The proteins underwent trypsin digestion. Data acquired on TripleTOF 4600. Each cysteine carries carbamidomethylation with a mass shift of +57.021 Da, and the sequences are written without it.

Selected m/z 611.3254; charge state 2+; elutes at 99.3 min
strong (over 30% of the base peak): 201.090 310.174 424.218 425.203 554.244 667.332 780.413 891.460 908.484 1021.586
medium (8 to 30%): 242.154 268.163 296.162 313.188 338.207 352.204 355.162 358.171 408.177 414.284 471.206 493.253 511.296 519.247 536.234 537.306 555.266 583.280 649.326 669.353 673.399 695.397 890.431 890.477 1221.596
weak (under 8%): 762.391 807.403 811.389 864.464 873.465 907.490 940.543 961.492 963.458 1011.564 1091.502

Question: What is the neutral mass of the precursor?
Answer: By the relation M = (m/z − 1.00728) × 2, M is 1220.636 Da.

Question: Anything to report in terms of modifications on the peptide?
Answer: No, none to report.

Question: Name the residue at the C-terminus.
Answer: Lysine [K].

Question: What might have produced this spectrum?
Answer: EAIQLLEDYK
ID confidence: 99%
Could also be: none found

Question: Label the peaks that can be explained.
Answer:
310.17,y2
425.20,y3
554.24,y4
667.33,y5
780.41,y6
908.48,y7
201.09,b2
408.18,y3-NH3
536.23,y4-H2O
649.33,y5-H2O
762.39,y6-H2O
890.48,y7-H2O
891.46,y7-NH3
296.16,b3-H2O
424.22,b4-H2O
537.31,b5-H2O
313.19,internal AIQ

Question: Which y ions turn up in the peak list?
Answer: y2, y3, y4, y5, y6 and y7.

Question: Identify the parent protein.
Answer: Sidoreflexin (XELAEV_18004918mg, A0A974DWM7), residues 36 to 45 (shared; other genes: 1).

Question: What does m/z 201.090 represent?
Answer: mz=201.090; ion=b2; description=the first 2 residues (EA), charge 1+

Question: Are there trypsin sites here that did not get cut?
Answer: No missed cleavages.